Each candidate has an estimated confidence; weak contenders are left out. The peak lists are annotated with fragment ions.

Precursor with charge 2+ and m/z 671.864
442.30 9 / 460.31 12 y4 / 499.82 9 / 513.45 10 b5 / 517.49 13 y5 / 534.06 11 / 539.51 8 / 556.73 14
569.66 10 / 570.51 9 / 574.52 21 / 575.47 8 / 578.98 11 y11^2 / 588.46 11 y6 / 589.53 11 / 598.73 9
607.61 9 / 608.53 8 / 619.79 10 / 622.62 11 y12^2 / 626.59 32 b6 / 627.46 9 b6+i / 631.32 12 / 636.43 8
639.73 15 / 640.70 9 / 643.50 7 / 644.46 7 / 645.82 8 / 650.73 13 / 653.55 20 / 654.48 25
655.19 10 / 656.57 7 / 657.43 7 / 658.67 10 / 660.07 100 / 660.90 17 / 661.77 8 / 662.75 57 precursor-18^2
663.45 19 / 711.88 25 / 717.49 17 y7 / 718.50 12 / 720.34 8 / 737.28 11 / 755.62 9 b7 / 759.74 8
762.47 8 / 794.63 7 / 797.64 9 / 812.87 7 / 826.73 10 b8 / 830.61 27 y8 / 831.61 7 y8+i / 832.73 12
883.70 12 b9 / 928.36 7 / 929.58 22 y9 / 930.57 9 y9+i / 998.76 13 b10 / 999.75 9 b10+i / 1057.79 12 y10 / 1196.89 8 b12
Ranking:
* VSVQVLEAGDPTK: 99%
Modifications: none | Chemical formula: C58H99N15O21 | Residues the ladder does not order: P11-T12

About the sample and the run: Sample: Selaginella moellendorffii. Conditions of this sample: run type: fraction series; material: green tissue; extract: native protein extract, size exclusion chromatography; fraction: SEC fraction 05. The digesting enzyme was trypsin. Data acquired on Orbitrap Fusion Lumos. MS2 resolution: low (0.5 m/z tolerance).